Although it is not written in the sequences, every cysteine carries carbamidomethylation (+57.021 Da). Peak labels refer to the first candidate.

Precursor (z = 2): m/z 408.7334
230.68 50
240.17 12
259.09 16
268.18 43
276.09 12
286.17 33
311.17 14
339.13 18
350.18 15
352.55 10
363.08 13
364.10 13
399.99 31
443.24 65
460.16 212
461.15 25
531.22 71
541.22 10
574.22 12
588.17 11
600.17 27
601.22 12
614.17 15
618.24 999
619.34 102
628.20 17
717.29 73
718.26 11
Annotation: {"618.24": "y6", "460.16": "y4", "619.34": "y6+i", "717.29": "y7", "531.22": "y5", "443.24": "y4-NH3", "230.68": "y4²⁺", "268.18": "b3-H2O", "286.17": "b3", "600.17": "y6-H2O", "461.15": "y4+i", "718.26": "y7+i"}
Putative peptide: VVSAPSTR
How sure: 99%
Modified residues: none; Theoretical neutral mass: 815.4501 Da; Precursor mass error: +2.6 ppm; Cleavages seen: 4 of 7; Organism: Bacillus subtilis; Observed mass: 815.452 Da; Stretches of unproven order: P5-R8

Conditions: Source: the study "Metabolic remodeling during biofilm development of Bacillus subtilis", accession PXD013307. Source organism: Bacillus subtilis subsp. subtilis NCIB 3610 = ATCC 6051 = DSM 10. The protease used was trypsin. Dissociation method: HCD. MS2 resolution: low (0.5 m/z tolerance).